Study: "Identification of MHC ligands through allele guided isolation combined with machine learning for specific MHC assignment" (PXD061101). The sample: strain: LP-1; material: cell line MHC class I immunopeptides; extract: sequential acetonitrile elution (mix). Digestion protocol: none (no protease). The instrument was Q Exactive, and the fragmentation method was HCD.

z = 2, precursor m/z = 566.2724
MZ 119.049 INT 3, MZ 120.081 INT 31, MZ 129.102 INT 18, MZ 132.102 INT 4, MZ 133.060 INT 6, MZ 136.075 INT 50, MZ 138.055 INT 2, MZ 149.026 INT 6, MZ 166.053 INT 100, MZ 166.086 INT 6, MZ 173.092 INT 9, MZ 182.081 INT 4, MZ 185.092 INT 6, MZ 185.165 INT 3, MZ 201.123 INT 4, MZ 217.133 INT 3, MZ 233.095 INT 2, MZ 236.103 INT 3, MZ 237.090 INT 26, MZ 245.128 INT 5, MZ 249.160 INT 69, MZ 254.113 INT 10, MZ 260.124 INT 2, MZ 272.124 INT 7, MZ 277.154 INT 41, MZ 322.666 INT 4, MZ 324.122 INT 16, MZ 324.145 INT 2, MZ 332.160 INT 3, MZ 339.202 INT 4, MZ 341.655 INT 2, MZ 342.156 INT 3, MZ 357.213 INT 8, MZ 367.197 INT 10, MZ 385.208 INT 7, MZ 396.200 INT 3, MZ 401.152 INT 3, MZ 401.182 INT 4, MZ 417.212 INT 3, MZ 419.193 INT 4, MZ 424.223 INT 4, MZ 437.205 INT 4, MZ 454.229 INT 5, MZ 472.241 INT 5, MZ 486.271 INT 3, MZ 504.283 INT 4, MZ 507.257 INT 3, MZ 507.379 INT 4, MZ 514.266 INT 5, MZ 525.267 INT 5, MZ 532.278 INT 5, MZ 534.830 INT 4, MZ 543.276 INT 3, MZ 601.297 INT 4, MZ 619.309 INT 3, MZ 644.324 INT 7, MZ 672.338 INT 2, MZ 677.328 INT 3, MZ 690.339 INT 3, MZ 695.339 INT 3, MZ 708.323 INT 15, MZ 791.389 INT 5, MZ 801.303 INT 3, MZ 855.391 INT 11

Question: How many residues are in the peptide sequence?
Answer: Its length is 10 residues.

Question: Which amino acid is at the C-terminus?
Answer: Methionine, M.

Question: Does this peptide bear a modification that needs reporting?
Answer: Yes. On the peptide: oxidation on M10.

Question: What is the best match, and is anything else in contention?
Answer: YIFPSSISAM[+15.9949]
Assignment confidence: high
Alternatives: -

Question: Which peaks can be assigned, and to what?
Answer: 166.053 (y1), 237.090 (y2), 324.122 (y3), 437.205 (y4), 708.323 (y7), 855.391 (y8), 277.154 (b2), 424.223 (b3), 695.339 (b6), 173.092 (y2-CH4SO), 260.124 (y3-CH4SO), 419.193 (y4-H2O), 644.324 (y7-CH4SO), 791.389 (y8-CH4SO), 677.328 (b6-H2O), 249.160 (a2), 185.092 (internal PS), 201.123 (internal SI), 217.133 (internal FP-CO), 245.128 (internal FP), 254.113 (internal PSS-H2O), 272.124 (internal PSS), 332.160 (internal FPS), 385.208 (internal PSSI), 472.241 (internal PSSIS), 543.276 (internal PSSISA), 120.081 (imm(F)), 136.075 (imm(Y))

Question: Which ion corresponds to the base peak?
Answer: That peak, m/z 166.053, is y1: the last residue (M), charge 1+.

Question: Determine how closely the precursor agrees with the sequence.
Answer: Using the theoretical m/z of 566.2732, one obtains an error of -1.4 ppm.

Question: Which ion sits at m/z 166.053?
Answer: The peak at m/z 166.053 is y1: the last residue (M), charge 1+.

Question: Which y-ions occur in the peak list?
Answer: y1, y2, y3, y4, y7 and y8.